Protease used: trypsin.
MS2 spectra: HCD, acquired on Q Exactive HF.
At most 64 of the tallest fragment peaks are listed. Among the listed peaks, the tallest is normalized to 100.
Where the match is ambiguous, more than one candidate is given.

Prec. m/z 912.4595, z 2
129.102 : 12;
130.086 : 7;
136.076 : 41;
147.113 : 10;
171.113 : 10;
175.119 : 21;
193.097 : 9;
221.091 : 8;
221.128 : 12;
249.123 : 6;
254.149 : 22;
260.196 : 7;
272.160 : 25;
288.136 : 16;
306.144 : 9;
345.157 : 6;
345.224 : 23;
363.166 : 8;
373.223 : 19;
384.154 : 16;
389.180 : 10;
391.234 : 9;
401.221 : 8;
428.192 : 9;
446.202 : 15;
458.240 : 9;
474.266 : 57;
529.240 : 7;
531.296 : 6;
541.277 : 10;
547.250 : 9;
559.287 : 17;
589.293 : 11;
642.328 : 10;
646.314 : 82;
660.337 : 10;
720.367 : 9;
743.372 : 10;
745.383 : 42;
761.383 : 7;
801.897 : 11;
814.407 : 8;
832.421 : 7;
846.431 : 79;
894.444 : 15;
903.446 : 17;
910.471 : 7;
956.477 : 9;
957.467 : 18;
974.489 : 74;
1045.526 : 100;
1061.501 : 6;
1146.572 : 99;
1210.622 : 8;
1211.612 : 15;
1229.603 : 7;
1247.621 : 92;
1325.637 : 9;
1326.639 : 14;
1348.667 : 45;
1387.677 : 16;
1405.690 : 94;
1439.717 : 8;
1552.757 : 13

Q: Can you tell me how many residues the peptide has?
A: Peptide length = 18 residues.

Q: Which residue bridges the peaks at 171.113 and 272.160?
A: The gap comes to 101.047. The residue that fits is threonine (T), residue mass 101.048.

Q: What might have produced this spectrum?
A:
1) IGTFGTTTAQTVGDEGLR: 99%

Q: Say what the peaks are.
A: b2 (171.113); y1 (175.119); internal TF-CO (221.128); internal TF (249.123); b3-H2O (254.149); b3 (272.160); internal GTF-H2O (288.136); internal GTF (306.144); y3 (345.224); internal GTFG (363.166); b4-H2O (401.221); b5-H2O (458.240); y4 (474.266); b6-H2O (559.287); y5 (589.293); y6 (646.314); b7-H2O (660.337); y7 (745.383); b8-H2O (761.383); b9-H2O (832.421); y8 (846.431); p-H2O^2 (903.446); y9-H2O (956.477); y9-NH3 (957.467); y9 (974.489); y10 (1045.526); y11 (1146.572); y12-H2O (1229.603); y12 (1247.621); y13 (1348.667); y14-H2O (1387.677); y14 (1405.690); y15 (1552.757)

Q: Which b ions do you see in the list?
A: b2 and b3.

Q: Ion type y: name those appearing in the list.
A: y1, y3, y4, y5, y6, y7, y8, y9, y10, y11, y12, y13, y14 and y15.

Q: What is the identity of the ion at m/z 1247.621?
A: m/z 1247.621 is identified as y12, representing the last 12 residues (TTAQTVGDEGLR), charge 1+.

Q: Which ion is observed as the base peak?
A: The ion observed at m/z 1045.526 is y10. It represents the last 10 residues (AQTVGDEGLR), charge 1+.